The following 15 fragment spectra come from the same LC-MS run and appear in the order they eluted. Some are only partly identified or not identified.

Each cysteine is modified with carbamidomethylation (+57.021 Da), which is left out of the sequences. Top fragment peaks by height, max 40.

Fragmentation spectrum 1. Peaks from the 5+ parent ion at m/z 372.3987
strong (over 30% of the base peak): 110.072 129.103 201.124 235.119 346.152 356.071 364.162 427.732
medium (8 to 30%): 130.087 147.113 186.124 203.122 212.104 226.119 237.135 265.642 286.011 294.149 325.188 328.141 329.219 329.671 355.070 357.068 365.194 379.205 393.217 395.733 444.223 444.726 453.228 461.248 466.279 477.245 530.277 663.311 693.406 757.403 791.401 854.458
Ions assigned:
147.113 y1 +K
294.149 y2 +M(+15.99)
393.217 y3 +V
530.277 y4 +H
265.642 y4++
757.403 y6 +NL
379.205 y6++
854.458 y7 +P
427.732 y7++
461.248 y12+++
235.119 b2 +HP
364.162 b3 +E
477.245 b4 +L
663.311 b6 +AD
791.401 b7 +K
453.228 b8++ +N
129.103 y1-H2O
130.087 y1-NH3
329.219 y3-CH4SO
466.279 y4-CH4SO
693.406 y6-CH4SO
395.733 y7-CH4SO++
346.152 b3-H2O
444.223 b8-H2O++
212.104 int. PN
237.135 int. HV
325.188 int. PNL
365.194 int. NLH
110.072 imm. H
Ranked matches:
1) HPELADKNVPNLHVM(+15.99)K	high, 99%
PTMs: oxidation on M15
Backbone bonds with an ion: 12 of 15

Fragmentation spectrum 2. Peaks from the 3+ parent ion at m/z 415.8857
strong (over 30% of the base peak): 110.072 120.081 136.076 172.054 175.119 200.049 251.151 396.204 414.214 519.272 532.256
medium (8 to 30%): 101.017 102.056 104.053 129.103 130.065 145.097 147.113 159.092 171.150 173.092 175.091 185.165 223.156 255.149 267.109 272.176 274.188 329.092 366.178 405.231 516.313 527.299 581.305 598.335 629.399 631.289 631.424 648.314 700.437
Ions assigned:
175.119 y1 +R
274.188 y2 +V
405.231 y3 +M
519.272 y4 +N
648.314 y5 +E
251.151 b2 +HL
414.214 b3 +Y
527.299 b4 +L
598.335 b5 +A
631.289 y5-NH3
396.204 b3-H2O
255.149 b4-H2O++
223.156 a2
102.056 imm. E
104.053 imm. M
110.072 imm. H
136.076 imm. Y
Ranked matches:
1) HLYLAENMVR	high, 99%
PTMs: none
Backbone bonds with an ion: 8 of 9
Organism: Homo sapiens

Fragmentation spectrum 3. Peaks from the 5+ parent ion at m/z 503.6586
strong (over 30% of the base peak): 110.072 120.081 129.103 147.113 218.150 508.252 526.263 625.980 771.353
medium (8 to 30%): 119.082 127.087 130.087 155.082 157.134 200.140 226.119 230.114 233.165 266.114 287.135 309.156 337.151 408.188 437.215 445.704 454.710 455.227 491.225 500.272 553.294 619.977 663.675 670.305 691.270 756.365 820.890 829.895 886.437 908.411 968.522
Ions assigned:
147.113 y1 +K
218.150 y2 +A
670.305 y6
771.353 y7 +T
908.411 y8 +H
454.710 y8++
500.272 y13+++
625.980 y16+++ +FDD
663.675 y17+++ +L
230.114 b2 +TQ
287.135 b3 +G
455.227 b5 +PA
526.263 b6 +A
129.103 y1-H2O
130.087 y1-NH3
200.140 y2-H2O
445.704 y8-H2O++
437.215 b5-H2O
508.252 b6-H2O
127.087 int. GP-CO
155.082 int. GP
226.119 int. GPA
110.072 imm. H
120.081 imm. F
Ranked matches:
1) TQGPAALFDDHKLVLHTSSYDAK	high, 99%
PTMs: none
Backbone bonds with an ion: 11 of 22
Organism: Homo sapiens

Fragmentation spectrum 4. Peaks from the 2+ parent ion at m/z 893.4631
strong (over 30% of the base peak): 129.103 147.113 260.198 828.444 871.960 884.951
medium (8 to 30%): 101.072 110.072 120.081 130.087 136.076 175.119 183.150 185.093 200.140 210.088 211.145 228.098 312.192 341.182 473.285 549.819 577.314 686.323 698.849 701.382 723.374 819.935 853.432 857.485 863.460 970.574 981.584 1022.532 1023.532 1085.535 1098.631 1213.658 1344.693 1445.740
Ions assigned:
147.113 y1 +K
260.198 y2 +L
701.382 y6
857.485 y7 +R
970.574 y8 +I
1098.631 y9 +Q
549.819 y9++
1213.658 y10 +D
1344.693 y11 +M
1445.740 y12 +T
723.374 y12++
828.444 y14++ +PL
228.098 b2 +(+43.01)-SP
341.182 b3 +L
1085.535 b9
129.103 y1-H2O
130.087 y1-NH3
819.935 y14-NH3++
210.088 b2-H2O
884.951 prec-NH3++
183.150 int. PL-CO
211.145 int. PL
312.192 int. PLT
686.323 int. PLTMDQ
101.072 imm. Q
Ranked matches:
1) (+43.01)-SPLTMDQIRPNTELK	high, 99%
PTMs: carbamylation on the N-terminus
Backbone bonds with an ion: 11 of 14
Organism: Homo sapiens

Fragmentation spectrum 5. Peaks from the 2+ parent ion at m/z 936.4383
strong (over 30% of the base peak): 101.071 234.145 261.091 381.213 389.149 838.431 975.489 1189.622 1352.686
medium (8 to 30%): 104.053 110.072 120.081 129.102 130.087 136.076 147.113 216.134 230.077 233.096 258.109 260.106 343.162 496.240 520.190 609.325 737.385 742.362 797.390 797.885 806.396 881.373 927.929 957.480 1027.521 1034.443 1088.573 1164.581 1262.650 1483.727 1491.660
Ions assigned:
147.113 y1 +K
234.145 y2 +S
381.213 y3 +F
496.240 y4 +D
609.325 y5 +L
737.385 y6 +Q
838.431 y7 +T
975.489 y8 +H
1088.573 y9 +L
1189.622 y10 +T
1352.686 y11 +Y
1483.727 y12 +M
742.362 y12++
806.396 y13++ +Q
261.091 b2 +ME
389.149 b3 +Q
520.190 b4 +M
1034.443 b8
1491.660 b12
129.102 y1-H2O
130.087 y1-NH3
216.134 y2-H2O
957.480 y8-H2O
797.390 y13-H2O++
797.885 y13-NH3++
233.096 a2
927.929 prec-NH3++
258.109 int. EQ
260.106 int. QM
101.071 imm. Q
104.053 imm. M
110.072 imm. H
120.081 imm. F
136.076 imm. Y
Ranked matches:
1) MEQMYTLHTQLDFSK	high, 99%
PTMs: none
Backbone bonds with an ion: 13 of 14
Organism: Homo sapiens

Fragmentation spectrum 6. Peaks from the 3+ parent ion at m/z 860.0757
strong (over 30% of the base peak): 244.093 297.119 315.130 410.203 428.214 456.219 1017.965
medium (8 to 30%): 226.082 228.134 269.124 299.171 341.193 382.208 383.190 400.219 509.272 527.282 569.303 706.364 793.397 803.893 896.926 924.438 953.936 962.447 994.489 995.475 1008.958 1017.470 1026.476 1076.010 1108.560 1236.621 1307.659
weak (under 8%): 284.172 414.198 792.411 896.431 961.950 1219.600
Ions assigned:
284.172 y2 +HK
341.193 y3 +G
456.219 y4 +N(+0.98)
569.303 y5 +L
706.364 y6 +H
793.397 y7 +S
924.438 y8 +M
995.475 y9 +A
1108.560 y10 +L
1236.621 y11 +Q
1307.659 y12 +A
803.893 y15++ +GNQ
896.926 y17++ +AD
962.447 y18++ +M
1026.476 y19++ +Q
1076.010 y20++ +V
244.093 b2 +EN
315.130 b3 +A
428.214 b4 +L
527.282 b5 +V
1219.600 y11-NH3
953.936 y18-NH3++
1017.470 y19-H2O++
1017.965 y19-NH3++
226.082 b2-H2O
297.119 b3-H2O
410.203 b4-H2O
509.272 b5-H2O
400.219 a4
228.134 int. VQ
299.171 int. NAL
Ranked matches:
1) ENALVQMADGNQAQLAMSHLN(+0.98)GHK	high, 99%
PTMs: deamidation on N21
Backbone bonds with an ion: 18 of 23
Organism: Homo sapiens

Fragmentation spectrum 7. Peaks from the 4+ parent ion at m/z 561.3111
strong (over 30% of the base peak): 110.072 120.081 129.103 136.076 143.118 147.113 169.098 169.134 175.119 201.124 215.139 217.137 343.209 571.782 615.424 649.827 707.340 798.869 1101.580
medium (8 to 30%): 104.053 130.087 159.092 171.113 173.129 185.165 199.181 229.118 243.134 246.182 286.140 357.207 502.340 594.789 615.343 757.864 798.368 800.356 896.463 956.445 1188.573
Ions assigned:
175.119 y1 +R
343.209 y3 +PA
357.207 y6++ +VRD
571.782 y10++
649.827 y12++ +GV
707.340 y13++ +D
757.864 y14++ +T
502.340 b4
615.424 b5 +L
120.081 imm. F
Ranked matches:
1) KFLILITDGVAQDDVRDPAR	fairly high, 90%
PTMs: none
Backbone bonds with an ion: 9 of 19
Organism: Homo sapiens

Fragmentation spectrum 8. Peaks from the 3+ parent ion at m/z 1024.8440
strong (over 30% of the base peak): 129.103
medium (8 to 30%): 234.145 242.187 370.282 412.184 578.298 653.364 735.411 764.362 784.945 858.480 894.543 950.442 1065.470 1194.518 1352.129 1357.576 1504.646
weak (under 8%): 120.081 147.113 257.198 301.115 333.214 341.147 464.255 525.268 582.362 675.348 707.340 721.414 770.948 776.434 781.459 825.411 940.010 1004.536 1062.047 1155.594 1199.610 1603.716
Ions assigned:
147.113 y1 +K
234.145 y2 +S
333.214 y3 +V
464.255 y4 +M
578.298 y5 +N
707.340 y6 +E
764.362 y7 +G
950.442 y8 +W
1065.470 y9 +D
1194.518 y10 +E
1357.576 y11 +Y
1504.646 y12 +F
1603.716 y13 +V
1352.129 y23++
242.187 b2 +LK
370.282 b3 +K
582.362 b5 +PD
781.459 b7 +QA
894.543 b8 +I
735.411 b13++
784.945 b14++ +V
858.480 b15++ +F
940.010 b16++ +Y
1004.536 b17++ +E
1062.047 b18++ +D
129.103 y1-H2O
653.364 b12-NH3++
776.434 b14-NH3++
257.198 int. KK
301.115 int. GDQ
341.147 int. PDQ
412.184 int. PDQA
525.268 int. PDQAI
120.081 imm. F
Ranked matches:
1) LKKPDQAIKGDQFVFYEDWGENMVSK	high, 99%
PTMs: none
Backbone bonds with an ion: 18 of 25
Organism: Homo sapiens

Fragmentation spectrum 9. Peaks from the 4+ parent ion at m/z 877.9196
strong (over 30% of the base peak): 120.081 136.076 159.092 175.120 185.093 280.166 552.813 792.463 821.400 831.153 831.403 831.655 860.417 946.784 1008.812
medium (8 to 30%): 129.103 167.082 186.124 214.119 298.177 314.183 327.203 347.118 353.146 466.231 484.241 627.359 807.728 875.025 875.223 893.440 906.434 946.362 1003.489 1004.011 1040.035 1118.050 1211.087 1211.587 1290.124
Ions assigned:
175.120 y1 +R
552.813 y9++
1118.050 y19++
1211.087 y20++ +W
807.728 y20+++
831.403 y21+++ +A
1290.124 y22++ +S
860.417 y22+++
893.440 y23+++ +V
946.784 y24+++ +C
1008.812 y25+++ +W
831.153 y28++++ +PSL
484.241 b5
353.146 b4-H2O
466.231 b5-H2O
167.082 int. PS-H2O
185.093 int. PS
186.124 int. GK
280.166 int. PSL-H2O
298.177 int. PSL
347.118 int. WC
136.076 imm. Y
159.092 imm. W
1211.587 y20++ iso1
Ranked matches:
1) ADPSLWCVSAWNDNGKEQMVDASRPELLYR at M+1	fairly high, 90%
PTMs: only the fixed ones
Backbone bonds with an ion: 10 of 29
Organism: Homo sapiens

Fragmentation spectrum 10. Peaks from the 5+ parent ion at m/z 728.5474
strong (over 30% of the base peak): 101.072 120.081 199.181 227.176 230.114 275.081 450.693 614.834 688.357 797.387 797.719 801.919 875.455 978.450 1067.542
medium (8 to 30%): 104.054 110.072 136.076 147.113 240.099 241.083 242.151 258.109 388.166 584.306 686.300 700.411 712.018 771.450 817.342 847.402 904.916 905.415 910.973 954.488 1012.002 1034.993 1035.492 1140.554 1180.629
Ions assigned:
700.411 y7
771.450 y8 +A
584.306 y11++ +QMH
688.357 y13++ +HA
801.919 y16++ +GAV
875.455 y17++ +F
910.973 y18++ +A
954.488 y19++ +S
1012.002 y20++ +D
1140.554 y22++ +EQ
258.109 b2 +QE
686.300 b6
817.342 b7 +M
240.099 b2-H2O
241.083 b2-NH3
101.072 a1
230.114 a2
242.151 int. LQ
104.054 imm. M
110.072 imm. H
120.081 imm. F
Ranked matches:
1) QEELDAMTQALQEQDSAFGAVHAQMHAAVGQLGR at M+1	medium, 80%

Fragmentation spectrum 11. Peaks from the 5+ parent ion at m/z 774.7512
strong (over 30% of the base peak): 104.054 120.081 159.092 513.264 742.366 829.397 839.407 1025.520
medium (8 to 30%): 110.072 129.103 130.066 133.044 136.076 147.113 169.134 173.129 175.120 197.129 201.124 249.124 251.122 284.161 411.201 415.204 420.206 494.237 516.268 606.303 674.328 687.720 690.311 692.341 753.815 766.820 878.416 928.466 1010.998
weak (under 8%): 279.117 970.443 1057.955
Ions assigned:
175.120 y1 +R
516.268 y4 +FGH
742.366 y6 +PE
829.397 y7 +S
415.204 y7++
928.466 y8 +V
1025.520 y9 +P
513.264 y9++
606.303 y10++ +W
1057.955 y18++
494.237 b5
692.341 b7 +PT
839.407 b8 +F
420.206 b8++
970.443 b9 +M
674.328 b7-H2O
411.201 b8-H2O++
169.134 int. VP-CO
173.129 int. TV-CO
197.129 int. VP
201.124 int. TV
249.124 int. TF
251.122 int. FM-CO
279.117 int. FM
284.161 int. PVS
104.054 imm. M
110.072 imm. H
120.081 imm. F
133.044 imm. C(cam)
159.092 imm. W
Ranked matches:
1) LGHGEPTFMNSTVFHVPDVADMDCWPVSPEFGHR at M+1	low, 50%
2) LGHGEPTFMN(+0.98)STVFHVPDVADMDCWPVSPEFGHR	very low, 35%
The extra dalton could be deamidation or an isotope peak.
Organism: Homo sapiens

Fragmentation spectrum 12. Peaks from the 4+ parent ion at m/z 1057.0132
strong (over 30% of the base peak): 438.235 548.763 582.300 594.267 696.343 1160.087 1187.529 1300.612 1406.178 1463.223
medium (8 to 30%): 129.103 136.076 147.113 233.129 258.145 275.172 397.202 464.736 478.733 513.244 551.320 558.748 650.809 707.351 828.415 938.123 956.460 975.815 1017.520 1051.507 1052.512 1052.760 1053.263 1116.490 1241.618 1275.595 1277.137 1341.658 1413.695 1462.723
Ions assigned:
147.113 y1 +K
275.172 y2 +Q
438.235 y3 +Y
551.320 y4 +I
1051.507 y8
1275.595 y10 +SH
1017.520 y16++
1160.087 y19++ +GLD
1241.618 y20++ +Y
1277.137 y21++ +A
1341.658 y22++ +E
1406.178 y23++ +E
1462.723 y24++ +I
129.103 y1-H2O
258.145 y2-NH3
1052.512 prec-H2O++++
1052.760 prec-NH3++++
136.076 imm. Y
1463.223 y24++ iso1
Ranked matches:
1) QNGIGINPYCALIEEAYGLDKIEFLQSHENQEIYQK	fairly high, 90%
PTMs: only the fixed ones
Backbone bonds with an ion: 13 of 35
Organism: Homo sapiens

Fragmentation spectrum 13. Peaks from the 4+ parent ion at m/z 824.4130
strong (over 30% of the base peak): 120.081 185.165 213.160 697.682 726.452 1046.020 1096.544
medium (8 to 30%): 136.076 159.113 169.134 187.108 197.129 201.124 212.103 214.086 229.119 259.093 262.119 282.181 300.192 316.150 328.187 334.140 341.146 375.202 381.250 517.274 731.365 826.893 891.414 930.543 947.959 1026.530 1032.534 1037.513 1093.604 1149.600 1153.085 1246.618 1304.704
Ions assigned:
517.274 y6
826.893 y16++
891.414 y17++ +E
947.959 y18++ +I
1046.020 y20++ +PV
697.682 y20+++
1096.544 y21++ +T
731.365 y21+++
1153.085 y22++ +L
213.160 b2 +VL
300.192 b3 +S
201.124 y2-NH3
1037.513 y20-NH3++
282.181 b3-H2O
381.250 b4-H2O
185.165 a2
159.113 int. SV-CO
169.134 int. PV-CO
187.108 int. SV
197.129 int. PV
229.119 int. VE
259.093 int. EE
316.150 int. SVE
334.140 int. FDA
120.081 imm. F
Ranked matches:
1) VLSVEEFDALTPVIESSLHQVESMHGAGNAK	fairly high, 90%
PTMs: none
Backbone bonds with an ion: 9 of 30
Organism: Homo sapiens

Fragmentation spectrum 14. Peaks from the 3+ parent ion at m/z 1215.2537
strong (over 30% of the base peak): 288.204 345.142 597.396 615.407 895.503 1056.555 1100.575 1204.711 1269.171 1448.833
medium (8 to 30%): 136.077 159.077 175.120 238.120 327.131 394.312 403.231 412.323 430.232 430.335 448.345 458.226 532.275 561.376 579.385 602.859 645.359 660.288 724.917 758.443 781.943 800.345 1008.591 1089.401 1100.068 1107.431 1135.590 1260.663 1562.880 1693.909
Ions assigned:
175.120 y1 +R
288.204 y2 +L
403.231 y3 +D
532.275 y4 +E
645.359 y5 +I
758.443 y6 +L
895.503 y7 +H
1008.591 y8 +L
1204.711 y10 +PV
602.859 y10++
1448.833 y12 +PF
724.917 y12++
1562.880 y13 +N
781.943 y13++
1693.909 y14 +M
1056.555 y18++
1100.068 y19++ +S
1135.590 y20++ +A
1269.171 y23++ +PGL
159.077 b2 +TG
345.142 b4 +AD
458.226 b5 +L
660.288 b7 +SD
1107.431 b11
1260.663 y23-NH3++
327.131 b4-H2O
800.345 b9-H2O
430.232 a5
136.077 imm. Y
1100.575 y19++ iso1
Ranked matches:
1) TGADLSDGTCEPGLASPASYMNPFPVLHLIEDLR	high, 99%
PTMs: only the fixed ones
Backbone bonds with an ion: 20 of 33
Organism: Homo sapiens

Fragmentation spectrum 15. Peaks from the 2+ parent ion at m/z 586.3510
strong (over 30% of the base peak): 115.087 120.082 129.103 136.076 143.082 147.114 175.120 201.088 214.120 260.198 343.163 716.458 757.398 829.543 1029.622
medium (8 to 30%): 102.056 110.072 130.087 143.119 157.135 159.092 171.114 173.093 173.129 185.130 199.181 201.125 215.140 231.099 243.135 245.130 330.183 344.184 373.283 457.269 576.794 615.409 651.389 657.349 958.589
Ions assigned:
147.114 y1 +K
260.198 y2 +L
373.283 y3 +I
615.409 y5 +EL
716.458 y6 +T
829.543 y7 +I
958.589 y8 +E
1029.622 y9 +A
143.082 b1 +(+43.01)-V
214.120 b2 +A
343.163 b3 +E
129.103 y1-H2O
130.087 y1-NH3
115.087 a1
173.093 int. AE-CO
201.088 int. AE
215.140 int. IT
231.099 int. TE
243.135 int. EI
344.184 int. EIT
457.269 int. ITEL
102.056 imm. E
Ranked matches:
1) (+43.01)-VAEITELILK	high, 99%
PTMs: carbamylation on the N-terminus
Backbone bonds with an ion: 8 of 9
Organism: Homo sapiens

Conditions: Sample: Homo sapiens. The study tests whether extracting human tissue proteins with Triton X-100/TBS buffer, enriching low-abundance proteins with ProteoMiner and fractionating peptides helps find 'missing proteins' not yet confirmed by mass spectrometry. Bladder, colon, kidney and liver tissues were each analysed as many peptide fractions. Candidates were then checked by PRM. Recorded for this sample: material: bladder tissue; method: LC-MS/MS, Q Exactive HF. Enzyme used for proteolysis: trypsin. Frag. method: HCD.